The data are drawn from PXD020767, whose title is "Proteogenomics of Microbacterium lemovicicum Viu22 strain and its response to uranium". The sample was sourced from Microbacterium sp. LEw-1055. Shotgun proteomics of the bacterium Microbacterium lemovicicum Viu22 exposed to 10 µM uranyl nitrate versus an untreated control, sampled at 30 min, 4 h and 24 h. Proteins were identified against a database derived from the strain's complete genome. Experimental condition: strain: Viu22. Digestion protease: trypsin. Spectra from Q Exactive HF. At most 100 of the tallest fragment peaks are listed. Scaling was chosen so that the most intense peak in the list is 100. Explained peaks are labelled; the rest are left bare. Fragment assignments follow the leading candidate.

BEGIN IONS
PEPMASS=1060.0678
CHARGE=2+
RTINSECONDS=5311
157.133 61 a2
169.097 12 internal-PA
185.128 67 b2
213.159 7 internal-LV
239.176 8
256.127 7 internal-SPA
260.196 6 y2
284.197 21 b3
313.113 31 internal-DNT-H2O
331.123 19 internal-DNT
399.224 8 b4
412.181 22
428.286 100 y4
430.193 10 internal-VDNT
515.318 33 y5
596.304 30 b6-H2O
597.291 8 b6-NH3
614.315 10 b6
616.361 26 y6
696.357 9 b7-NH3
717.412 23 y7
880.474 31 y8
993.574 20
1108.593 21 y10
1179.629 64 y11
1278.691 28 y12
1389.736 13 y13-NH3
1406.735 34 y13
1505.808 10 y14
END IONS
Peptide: ALVDNTVQVADIYTTSPALK
Probability correct: 99%
Modifications: none | Monoisotopic mass: 2118.1208 Da | Matched intensity: 93% | Bonds covered: 14 of 19 | Order taken from the database: A1-L2, N5-T6, D11-I12, P17-A18, L19-K20